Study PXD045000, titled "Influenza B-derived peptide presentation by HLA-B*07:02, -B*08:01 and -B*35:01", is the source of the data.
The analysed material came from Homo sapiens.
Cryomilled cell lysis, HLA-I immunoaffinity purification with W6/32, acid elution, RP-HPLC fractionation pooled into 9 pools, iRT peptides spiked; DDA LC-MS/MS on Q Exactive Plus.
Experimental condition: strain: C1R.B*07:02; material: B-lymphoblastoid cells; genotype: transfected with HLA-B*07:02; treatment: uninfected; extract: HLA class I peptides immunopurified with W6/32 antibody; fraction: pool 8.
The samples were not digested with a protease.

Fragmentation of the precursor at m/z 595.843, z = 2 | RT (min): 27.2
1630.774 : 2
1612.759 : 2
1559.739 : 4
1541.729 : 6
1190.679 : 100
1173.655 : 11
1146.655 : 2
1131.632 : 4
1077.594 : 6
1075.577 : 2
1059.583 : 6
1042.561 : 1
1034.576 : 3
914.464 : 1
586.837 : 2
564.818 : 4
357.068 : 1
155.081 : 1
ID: RPARWYTKL
Assignment confidence: highly likely
PTMs: none | Elemental formula: C56H87N17O12 | Bonds covered: 2 of 8 | Source protein: Breast cancer type 2 susceptibility protein (BRCA2, P51587) | Position in protein: 2784-2792 | Protein's organism: Homo sapiens | Residues whose order the peaks leave open: P2-K8
Fragment ions:
586.837,precursor-H2O^2
914.464,b7-NH3
1034.576,y8
1042.561,b8-NH3
1059.583,b8
1190.679,precursor